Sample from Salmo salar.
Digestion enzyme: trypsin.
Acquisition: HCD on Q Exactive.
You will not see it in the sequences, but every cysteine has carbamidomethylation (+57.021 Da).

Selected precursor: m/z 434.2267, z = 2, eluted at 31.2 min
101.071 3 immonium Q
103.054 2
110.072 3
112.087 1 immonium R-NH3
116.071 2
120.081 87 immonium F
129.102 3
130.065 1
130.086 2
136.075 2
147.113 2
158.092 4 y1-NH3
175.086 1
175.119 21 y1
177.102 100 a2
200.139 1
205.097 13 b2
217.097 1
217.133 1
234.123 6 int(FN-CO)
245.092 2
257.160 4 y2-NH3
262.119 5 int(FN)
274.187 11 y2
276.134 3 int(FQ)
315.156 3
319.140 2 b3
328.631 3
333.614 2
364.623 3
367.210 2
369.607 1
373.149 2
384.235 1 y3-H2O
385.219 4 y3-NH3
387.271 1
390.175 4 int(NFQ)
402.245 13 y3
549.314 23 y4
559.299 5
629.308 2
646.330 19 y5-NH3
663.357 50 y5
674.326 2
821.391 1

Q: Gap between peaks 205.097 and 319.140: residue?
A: The interval measures 114.043 and matches asparagine (N), residue mass 114.043.

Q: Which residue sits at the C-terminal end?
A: R, arginine.

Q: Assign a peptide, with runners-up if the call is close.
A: GFNFQVR
Reliability: 99%

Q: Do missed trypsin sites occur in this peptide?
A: No, none.